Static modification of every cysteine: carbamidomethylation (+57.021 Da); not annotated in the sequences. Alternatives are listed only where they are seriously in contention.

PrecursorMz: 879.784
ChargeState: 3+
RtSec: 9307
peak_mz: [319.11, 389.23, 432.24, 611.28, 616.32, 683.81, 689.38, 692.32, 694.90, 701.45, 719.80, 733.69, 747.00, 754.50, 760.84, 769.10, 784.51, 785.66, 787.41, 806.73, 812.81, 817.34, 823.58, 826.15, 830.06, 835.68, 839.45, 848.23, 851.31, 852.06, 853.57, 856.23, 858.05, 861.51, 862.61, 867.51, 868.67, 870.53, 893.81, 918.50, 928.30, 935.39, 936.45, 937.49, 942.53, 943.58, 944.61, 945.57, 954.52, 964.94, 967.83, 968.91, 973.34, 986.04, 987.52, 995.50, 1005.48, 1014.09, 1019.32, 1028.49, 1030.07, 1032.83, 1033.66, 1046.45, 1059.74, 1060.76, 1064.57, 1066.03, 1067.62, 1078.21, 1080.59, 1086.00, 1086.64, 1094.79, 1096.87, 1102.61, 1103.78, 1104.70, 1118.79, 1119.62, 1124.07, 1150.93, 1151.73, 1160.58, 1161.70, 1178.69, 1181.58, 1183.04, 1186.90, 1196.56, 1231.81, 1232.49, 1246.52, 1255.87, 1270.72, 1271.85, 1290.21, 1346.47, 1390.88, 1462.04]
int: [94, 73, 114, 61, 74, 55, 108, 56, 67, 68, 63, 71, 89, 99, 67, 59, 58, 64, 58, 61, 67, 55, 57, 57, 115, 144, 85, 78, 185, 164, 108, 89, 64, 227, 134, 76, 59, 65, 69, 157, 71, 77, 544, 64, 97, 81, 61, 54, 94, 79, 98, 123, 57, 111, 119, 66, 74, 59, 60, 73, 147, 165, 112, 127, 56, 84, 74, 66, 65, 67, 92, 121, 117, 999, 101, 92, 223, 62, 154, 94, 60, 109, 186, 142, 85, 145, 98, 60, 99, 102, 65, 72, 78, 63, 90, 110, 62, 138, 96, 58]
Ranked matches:
- (+26.02)-EYLPFESLILDLNQPFDVTETK (80%)
Peak assignments: b2+ (319.11) | b3+ (432.24) | y6+ (692.32) | y7+ (839.45) | y8-H2O+ (918.50) | y8+ (936.45) | y8+ M+1 (937.49) | b8-H2O+ (987.52) | b8+ (1005.48) | y9+ (1064.57) | b18++ (1080.59) | y19-H2O++ (1094.79) | y19++ (1103.78) | b9+ (1118.79) | b9+ M+1 (1119.62) | y10-H2O+ or y20++ (1160.58) | y10+ (1178.69) | b20-H2O++ (1186.90) | b10+ (1231.81)

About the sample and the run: The origin of the sample is Staphylococcus aureus subsp. aureus str. Newman. Proteins were proteolysed with trypsin. Fragment ions were generated by CID. Fragment tolerance: 0.5 m/z.